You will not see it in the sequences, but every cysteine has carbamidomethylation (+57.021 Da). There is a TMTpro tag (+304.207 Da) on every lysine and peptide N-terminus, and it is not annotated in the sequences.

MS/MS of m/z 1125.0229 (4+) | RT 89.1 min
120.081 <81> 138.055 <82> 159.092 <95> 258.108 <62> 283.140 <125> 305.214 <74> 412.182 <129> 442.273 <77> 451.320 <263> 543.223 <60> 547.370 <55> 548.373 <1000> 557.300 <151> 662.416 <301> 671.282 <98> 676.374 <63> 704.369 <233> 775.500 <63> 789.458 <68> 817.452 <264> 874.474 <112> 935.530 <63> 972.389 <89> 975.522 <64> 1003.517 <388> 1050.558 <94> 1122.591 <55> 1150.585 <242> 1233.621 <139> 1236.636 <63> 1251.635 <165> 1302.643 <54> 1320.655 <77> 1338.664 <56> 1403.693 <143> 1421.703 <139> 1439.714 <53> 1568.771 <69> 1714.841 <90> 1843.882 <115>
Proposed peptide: HDFIGEFTSTFQEM[+15.9949]QEGTANPGQEMQWDCINPK, uncertain, 55%; else HDFIGEFTSTFQEMQEGTANPGQEM[+15.9949]QWDCINPK, uncertain, 45%
Same sequence; the site is what is uncertain.
From protein: Copine-6 (Cpne6, A6KH05); Location: 236-268; Precursor neutral mass: 4496.062 Da
Peak assignments (top candidate): y2+ 548.37; b6+ 1003.52; y3+ 662.42; b4+ 817.45; y1+ 451.32; b7+ 1150.59; b3+ 704.37; b8+ 1251.64; b2+ 557.30; b10-H2O+ 1421.70; b8-H2O+ 1233.62; PGQE internal 412.18; ANP internal 283.14; b13+ 1843.88; b5+ 874.47; PGQEMQ internal 671.28; imm W 159.09; y6+ 1050.56; b12+ 1714.84; imm F 120.08; b1+ 442.27; b9-H2O+ 1320.66; intact tag 305.21; b11-H2O+ 1568.77; a4+ 789.46; a6+ 975.52; y4+ 775.50; y7+ 1236.64; a3+ 676.37; y5+ 935.53; QE internal 258.11; PGQEM internal 543.22; b9+ 1338.66; a7+ 1122.59; b10+ 1439.71

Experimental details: The sample analysed here came from Rattus norvegicus. Sample details: material: hippocampus; time: young adult (8 weeks old at start); tmt mix: ethanol gavage and water gavage rats; fraction: 22. Digestion protease: trypsin. Spectra from Q Exactive HF.